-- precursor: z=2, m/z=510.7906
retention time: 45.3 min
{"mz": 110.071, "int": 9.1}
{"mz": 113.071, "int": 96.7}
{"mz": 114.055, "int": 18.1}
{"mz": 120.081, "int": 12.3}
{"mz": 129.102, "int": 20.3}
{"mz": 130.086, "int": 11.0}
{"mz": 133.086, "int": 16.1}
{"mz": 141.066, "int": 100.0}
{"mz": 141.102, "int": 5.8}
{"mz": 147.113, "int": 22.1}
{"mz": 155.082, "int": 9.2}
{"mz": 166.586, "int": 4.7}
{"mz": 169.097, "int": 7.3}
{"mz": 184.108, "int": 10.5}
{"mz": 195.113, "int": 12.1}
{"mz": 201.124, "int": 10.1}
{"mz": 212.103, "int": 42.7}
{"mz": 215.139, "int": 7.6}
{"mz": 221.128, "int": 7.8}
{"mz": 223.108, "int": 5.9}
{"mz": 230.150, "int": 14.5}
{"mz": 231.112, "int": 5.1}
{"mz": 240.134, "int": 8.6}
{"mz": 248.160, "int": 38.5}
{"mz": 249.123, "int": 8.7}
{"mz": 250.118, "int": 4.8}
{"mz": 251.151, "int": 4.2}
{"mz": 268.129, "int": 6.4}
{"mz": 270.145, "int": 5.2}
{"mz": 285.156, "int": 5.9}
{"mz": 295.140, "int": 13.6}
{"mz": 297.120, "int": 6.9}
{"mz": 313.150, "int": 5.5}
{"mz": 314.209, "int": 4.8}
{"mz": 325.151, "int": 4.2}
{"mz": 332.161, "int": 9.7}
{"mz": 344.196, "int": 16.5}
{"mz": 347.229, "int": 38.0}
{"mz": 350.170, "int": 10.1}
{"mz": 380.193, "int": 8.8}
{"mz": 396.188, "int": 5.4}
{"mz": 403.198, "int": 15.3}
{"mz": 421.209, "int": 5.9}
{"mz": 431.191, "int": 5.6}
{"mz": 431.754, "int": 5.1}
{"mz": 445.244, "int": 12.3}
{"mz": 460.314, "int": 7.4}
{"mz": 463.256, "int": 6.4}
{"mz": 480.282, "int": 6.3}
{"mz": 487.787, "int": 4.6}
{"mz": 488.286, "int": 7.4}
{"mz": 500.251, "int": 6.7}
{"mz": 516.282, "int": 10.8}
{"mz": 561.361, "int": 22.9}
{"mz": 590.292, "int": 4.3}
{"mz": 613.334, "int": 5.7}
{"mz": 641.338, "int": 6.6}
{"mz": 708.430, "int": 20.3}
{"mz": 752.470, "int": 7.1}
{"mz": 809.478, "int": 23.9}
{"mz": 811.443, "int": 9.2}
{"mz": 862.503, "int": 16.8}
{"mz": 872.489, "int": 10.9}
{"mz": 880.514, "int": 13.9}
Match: (+43.01)-PATFTIVTK
Posterior probability: 0.99
Calculated mass: 1019.5651 Da
Precursor error: +1.5 ppm
Explained intensity: 69%
Protein: Filamin-C (FLNC, Q14315)
Precursor neutral mass: 1019.567 Da
Labelled peaks:
mz,ion
113.071,a1
120.081,imm F
129.102,y1-H2O
130.086,y1-NH3
141.066,b1
147.113,y1
184.108,a2
201.124,VT internal
212.103,b2
215.139,TI internal
221.128,TF-CO internal
230.150,y2-H2O
231.112,TF-H2O internal
248.160,y2
249.123,TF internal
285.156,a3
295.140,b3-H2O
313.150,b3
314.209,TIV internal
332.161,TFT-H2O internal
347.229,y3
350.170,TFT internal
421.209,ATFT internal
431.754,y8-H2O++
460.314,y4
463.256,TFTI internal
561.361,y5
708.430,y6
809.478,y7
862.503,y8-H2O
880.514,y8

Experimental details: Species of origin: Homo sapiens. Experimental condition: clinical group: histologically normal; time: adult; material: esophagus; extract: basic reversed-phase peptide fractionation; method: basic reversed-phase fractionation, LTQ Orbitrap Velos; fraction: 17. Proteins were cut into peptides with trypsin. Fragmentation was done with HCD.